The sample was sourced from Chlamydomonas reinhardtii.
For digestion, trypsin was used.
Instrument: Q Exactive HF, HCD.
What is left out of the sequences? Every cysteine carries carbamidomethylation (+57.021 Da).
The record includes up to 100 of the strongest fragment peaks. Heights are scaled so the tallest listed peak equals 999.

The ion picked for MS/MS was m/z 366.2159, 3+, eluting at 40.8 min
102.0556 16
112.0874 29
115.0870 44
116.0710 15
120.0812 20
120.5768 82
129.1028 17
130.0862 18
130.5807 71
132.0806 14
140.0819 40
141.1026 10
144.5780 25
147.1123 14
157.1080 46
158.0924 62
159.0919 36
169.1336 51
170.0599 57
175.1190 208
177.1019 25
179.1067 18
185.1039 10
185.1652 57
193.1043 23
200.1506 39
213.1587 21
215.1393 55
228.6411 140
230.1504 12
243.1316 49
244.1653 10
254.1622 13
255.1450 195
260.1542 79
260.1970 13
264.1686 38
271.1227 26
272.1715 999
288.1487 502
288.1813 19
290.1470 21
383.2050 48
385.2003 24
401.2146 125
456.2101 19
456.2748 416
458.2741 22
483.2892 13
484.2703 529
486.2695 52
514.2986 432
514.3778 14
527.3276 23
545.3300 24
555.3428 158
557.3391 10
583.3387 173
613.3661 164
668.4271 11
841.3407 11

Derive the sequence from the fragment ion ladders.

Converting the precursor at m/z 366.2159 (3+) to neutral mass gives 1095.626 Da.

y ions in order from the C-terminus, measured from water plus a proton (19.018):
y1 175.1190: +156.1012 = R
y2 272.1715: +97.0525 = P
y3 401.2146: +129.0431 = E
y4 514.2986: +113.0840 = L/I
y5 613.3661: +99.0675 = V
Delta (MH+ - last y): 483.27 = a gap of unknown composition

b ions read from the N-terminal end; the starting point is a proton (1.007):
b2 288.1487: +287.1414 = tentatively M + R, or T + W, order unknown
b3 385.2003: +97.0516 = P
b4 484.2703: +99.0700 = V
b5 583.3387: +99.0684 = V

Reading, N- to C-terminus: <287.1414>PVVLEPR (unresolved stretches are given as masses). L is written for L/I.

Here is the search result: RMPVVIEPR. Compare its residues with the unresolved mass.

287.1414: RM, 287.142 by calculation
Calculated mass 1095.622 Da; observed 1095.626 Da.

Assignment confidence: 99%
Peak annotations: 175.1190 = y1, 272.1715 = y2, 401.2146 = y3, 514.2986 = y4, 613.3661 = y5, 288.1487 = b2, 144.5780 = b2^2, 385.2003 = b3, 193.1043 = b3^2, 484.2703 = b4, 583.3387 = b5, 157.1080 = y1-18, 158.0924 = y1-17, 254.1622 = y2-18, 255.1450 = y2-17, 383.2050 = y3-18, 271.1227 = b2-17, 260.1542 = a2, 456.2748 = a4, 555.3428 = a5, 185.1652 = internal VI-28, 213.1587 = internal VI, 215.1393 = internal IE-28, 243.1316 = internal IE, 102.0556 = imm E, 112.0874 = imm R-17